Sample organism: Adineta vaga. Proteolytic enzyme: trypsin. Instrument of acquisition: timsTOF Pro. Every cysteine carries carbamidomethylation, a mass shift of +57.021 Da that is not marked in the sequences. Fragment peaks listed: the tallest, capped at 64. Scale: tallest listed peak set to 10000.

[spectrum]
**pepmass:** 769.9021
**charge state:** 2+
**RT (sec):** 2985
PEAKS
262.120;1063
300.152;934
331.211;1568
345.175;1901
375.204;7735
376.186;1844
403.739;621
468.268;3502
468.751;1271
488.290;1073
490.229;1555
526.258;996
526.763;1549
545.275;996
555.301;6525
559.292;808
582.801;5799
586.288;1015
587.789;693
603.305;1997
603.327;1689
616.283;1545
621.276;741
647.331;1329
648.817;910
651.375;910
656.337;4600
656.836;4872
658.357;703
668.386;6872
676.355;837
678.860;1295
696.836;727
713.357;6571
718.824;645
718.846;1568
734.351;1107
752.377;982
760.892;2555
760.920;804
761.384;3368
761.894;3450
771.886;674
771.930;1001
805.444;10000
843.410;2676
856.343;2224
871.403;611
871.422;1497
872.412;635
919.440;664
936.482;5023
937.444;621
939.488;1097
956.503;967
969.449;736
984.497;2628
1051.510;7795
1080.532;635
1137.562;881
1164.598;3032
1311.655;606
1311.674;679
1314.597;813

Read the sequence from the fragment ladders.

For the precursor at m/z 769.9021 in charge state 2+, the neutral mass is 1537.790 Da.

y series from the C-terminal end, starting value H2O + H+ (19.018):
y(n) 331.211: +312.193 = possibly R + R
y(n) 468.268: +137.057 = H
y(n) 555.301: +87.033 = S
y(n) 668.386: +113.085 = L/I
y(n) 805.444: +137.058 = H
y(n) 936.482: +131.038 = M
y(n) 1051.510: +115.028 = D
y(n) 1164.598: +113.088 = L/I
y(n) 1311.655: +147.057 = F
From the last y ion to the intact peptide (MH+): 227.14 = possibly A + R, or L/I + N, or Q + V

b fragments, read from the N-terminus, starting with one proton (1.007):
b(n) 375.204: +374.197 = residues not identified by this step
b(n) 488.290: +113.086 = L/I
b(n) 603.305: +115.015 = D
b(n) 734.351: +131.046 = M
b(n) 871.422: +137.071 = H
b(n) 984.497: +113.075 = L/I

Reading, N- to C-terminus: <gap 227.14>FLDMHLSH<gap 312.193> (unresolved stretches are given as masses). Leu and Ile weigh the same, so both are written L.

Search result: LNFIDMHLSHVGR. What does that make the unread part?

LN accounts for the 227.14 gap (calc. 227.127).
VGR accounts for the 312.193 gap (calc. 312.191).
The peptide's calculated mass is 1537.782 Da.

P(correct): 99%
Peak labels:
| m/z | ion |
|---|---|
| 805.444 | y7 |
| 1051.510 | y9 |
| 375.204 | b3 |
| 668.386 | y6 |
| 713.357 | y12++ |
| 555.301 | y5 |
| 582.801 | y10++ |
| 936.482 | y8 |
| 656.836 | y11++ iso1 |
| 656.337 | y11++ |
| 468.268 | y4 |
| 761.384 | p-NH3++ |
| 1164.598 | y10 |
| 984.497 | b8 |
| 760.892 | p-H2O++ |
| 603.305 | b5 |
| 376.186 | FID internal |
| 331.211 | y3 |
| 490.229 | NFID internal |
| 871.422 | b7 |
| 647.331 | y11-H2O++ |
| 468.751 | y8++ |
| 734.351 | b6 |
| 488.290 | b4 |
| 262.120 | NF internal |
| 586.288 | b5-NH3 |
| 526.258 | y9++ |
| 956.503 | a8 |
| 1311.655 | y11 |